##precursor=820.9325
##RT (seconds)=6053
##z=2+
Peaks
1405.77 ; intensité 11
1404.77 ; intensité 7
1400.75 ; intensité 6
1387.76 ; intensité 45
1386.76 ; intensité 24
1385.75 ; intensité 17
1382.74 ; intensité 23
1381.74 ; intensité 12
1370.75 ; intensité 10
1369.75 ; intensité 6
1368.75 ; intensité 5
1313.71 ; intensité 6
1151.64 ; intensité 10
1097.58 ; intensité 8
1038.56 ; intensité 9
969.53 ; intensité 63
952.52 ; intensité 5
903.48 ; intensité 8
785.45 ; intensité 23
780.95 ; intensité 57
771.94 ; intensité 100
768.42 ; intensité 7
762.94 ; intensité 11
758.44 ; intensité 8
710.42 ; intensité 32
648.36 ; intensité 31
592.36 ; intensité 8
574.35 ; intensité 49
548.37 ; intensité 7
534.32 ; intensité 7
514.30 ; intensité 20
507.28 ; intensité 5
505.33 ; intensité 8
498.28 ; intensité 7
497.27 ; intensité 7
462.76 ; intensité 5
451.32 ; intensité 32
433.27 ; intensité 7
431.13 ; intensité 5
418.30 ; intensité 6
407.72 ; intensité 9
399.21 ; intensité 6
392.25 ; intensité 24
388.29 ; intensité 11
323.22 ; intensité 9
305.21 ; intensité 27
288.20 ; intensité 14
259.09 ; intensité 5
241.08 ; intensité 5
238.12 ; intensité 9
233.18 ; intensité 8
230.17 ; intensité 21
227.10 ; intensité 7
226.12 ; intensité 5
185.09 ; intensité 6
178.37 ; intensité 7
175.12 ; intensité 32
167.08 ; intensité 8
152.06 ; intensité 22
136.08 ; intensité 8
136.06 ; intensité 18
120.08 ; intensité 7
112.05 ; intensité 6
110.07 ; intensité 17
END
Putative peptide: [TMTpro]-SIS[Phospho]PSPSAILER, 90%
Chemical formula: C62[13C]7H119N16[15N]2O25P | Monoisotopic mass: 1639.8507 Da | Precursor error: -0.1 ppm | Explained intensity: 36% | Backbone bonds with an ion: 5 of 11 | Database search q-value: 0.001 | Measured neutral mass: 1639.850 Da | Residues the ladder does not order: P4-S5, P6-E11
Ions assigned: 175.12 y1+; 785.45 y7+; 969.53 y9+; 392.25 b1+; 505.33 b2+; 768.42 y7-NH3+; 952.52 y9-NH3+; 1038.56 y10-H3PO4+; 1151.64 y11-H3PO4+; 574.35 b3-H3PO4+; 758.44 b5-H3PO4+; 771.94 p-H3PO4++; 305.21 cleaved tag

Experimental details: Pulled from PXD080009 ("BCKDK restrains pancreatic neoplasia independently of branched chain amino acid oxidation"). Source species: Mus musculus. Sample conditions: material: pancreas tissue; extract: phosphopeptide enrichment (Fe-NTA). Proteins were digested with trypsin. Fragmentation by HCD; spectra measured on Orbitrap Fusion Lumos.